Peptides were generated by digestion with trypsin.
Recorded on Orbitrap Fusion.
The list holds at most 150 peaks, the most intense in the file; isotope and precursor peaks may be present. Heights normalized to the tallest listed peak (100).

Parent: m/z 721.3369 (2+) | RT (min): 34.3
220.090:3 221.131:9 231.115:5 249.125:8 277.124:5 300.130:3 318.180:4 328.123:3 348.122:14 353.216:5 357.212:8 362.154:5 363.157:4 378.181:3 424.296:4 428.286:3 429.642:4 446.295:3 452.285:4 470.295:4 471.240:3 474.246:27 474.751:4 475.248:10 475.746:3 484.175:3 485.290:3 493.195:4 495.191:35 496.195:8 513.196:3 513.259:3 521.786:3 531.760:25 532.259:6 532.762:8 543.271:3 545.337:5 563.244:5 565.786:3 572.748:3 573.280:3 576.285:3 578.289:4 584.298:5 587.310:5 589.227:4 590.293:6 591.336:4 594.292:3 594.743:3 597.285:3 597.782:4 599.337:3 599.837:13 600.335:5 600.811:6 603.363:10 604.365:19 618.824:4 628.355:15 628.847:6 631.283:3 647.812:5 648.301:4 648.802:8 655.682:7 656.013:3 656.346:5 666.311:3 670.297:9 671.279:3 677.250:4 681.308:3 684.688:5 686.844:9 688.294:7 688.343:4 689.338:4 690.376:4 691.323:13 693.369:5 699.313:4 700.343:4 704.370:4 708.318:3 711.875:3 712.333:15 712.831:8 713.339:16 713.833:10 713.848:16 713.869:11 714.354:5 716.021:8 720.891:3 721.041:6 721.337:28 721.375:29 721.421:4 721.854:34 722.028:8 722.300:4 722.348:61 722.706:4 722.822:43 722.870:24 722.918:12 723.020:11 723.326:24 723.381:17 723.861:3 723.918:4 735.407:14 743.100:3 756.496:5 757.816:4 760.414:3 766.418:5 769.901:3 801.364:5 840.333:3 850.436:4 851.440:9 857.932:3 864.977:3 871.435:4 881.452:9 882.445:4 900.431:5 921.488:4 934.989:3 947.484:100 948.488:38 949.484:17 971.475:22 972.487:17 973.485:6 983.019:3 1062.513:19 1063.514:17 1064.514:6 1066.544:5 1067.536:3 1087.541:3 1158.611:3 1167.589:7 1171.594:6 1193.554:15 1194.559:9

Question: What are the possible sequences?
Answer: FTMDPDMSASVIK
Assignment confidence: very strong

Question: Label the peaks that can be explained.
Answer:
a2: 221.131
b2-H2O: 231.115
b2: 249.125
internal-TMD: 348.122
b3-H2O: 362.154
y4-H2O: 428.286
y4: 446.295
y9²⁺: 474.246
y9²⁺ iso1: 474.751
b4: 495.191
b4 iso1: 496.195
y10²⁺: 531.760
y10²⁺ iso1: 532.259
y10²⁺ iso2: 532.762
internal-PDMSAS: 589.227
y11²⁺: 597.285
y11²⁺ iso1: 597.782
y6: 604.365
y12²⁺: 647.812
precursor-H2O²⁺: 712.333
precursor-H2O²⁺ iso1: 712.831
precursor²⁺: 721.337
y7: 735.407
y8: 850.436
y9: 947.484
y9 iso1: 948.488
y9 iso2: 949.484
y10: 1062.513
y10 iso1: 1063.514
y10 iso2: 1064.514
y11: 1193.554
y11 iso1: 1194.559
Likely co-fragmented peptide: IGVSLPDDGAEIVR (2+), giving b4 357.212, b5 470.295, y9 971.475, b12 1167.589, y11 1171.594